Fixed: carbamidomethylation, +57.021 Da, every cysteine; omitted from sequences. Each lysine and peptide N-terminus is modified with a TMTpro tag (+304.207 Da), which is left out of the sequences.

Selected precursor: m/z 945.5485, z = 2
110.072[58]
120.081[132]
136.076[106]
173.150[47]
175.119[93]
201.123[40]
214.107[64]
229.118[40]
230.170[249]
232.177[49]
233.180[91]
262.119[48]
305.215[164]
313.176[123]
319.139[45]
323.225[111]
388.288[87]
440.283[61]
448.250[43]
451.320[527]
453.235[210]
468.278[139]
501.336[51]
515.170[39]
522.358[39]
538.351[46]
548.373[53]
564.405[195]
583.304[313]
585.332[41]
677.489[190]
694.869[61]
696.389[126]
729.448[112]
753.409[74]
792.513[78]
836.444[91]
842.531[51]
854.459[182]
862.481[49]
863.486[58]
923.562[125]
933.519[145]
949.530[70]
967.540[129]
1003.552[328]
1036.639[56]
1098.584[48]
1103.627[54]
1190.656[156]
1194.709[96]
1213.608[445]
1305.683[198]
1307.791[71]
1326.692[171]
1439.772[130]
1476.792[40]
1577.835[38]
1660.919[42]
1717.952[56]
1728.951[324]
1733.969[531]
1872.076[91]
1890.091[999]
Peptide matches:
- YDLGTIMDILK (99%)
Modified residues: only the fixed ones | Chemical formula: C74[13C]14H146N14[15N]4O24S | Theoretical neutral mass: 1889.0829 Da | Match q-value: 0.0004 | From protein: HEAT repeat-containing protein 1 (HEATR1, A0A9F2WAU9) | Residues: 1849-1859 | Protein's organism: Python bivittatus | Measured neutral mass: 1889.082 Da
Fragment matches: [(451.320, "y1"), (564.405, "y2"), (677.489, "y3"), (792.513, "y4"), (923.562, "y5"), (1036.639, "y6"), (1194.709, "y8"), (1307.791, "y9"), (468.278, "b1"), (583.304, "b2"), (696.389, "b3"), (753.409, "b4"), (854.459, "b5"), (967.540, "b6"), (1098.584, "b7"), (1213.608, "b8"), (1326.692, "b9"), (1439.772, "b10"), (836.444, "b5-H2O"), (949.530, "b6-H2O"), (440.283, "a1"), (1890.091, "prec"), (136.076, "imm. Y"), (305.215, "whole tag")]

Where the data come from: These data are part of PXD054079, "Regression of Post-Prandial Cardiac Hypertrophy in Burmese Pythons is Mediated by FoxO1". Sample species: Python bivittatus. Sample details: material: heart ventricle tissue; mixed: pooled feeding timepoints (TMT multiplex). Protein cleavage by trypsin. MS/MS acquired on Q Exactive HF-X. Where isotope peaks gave a fragment's charge, it was converted to its singly charged m/z.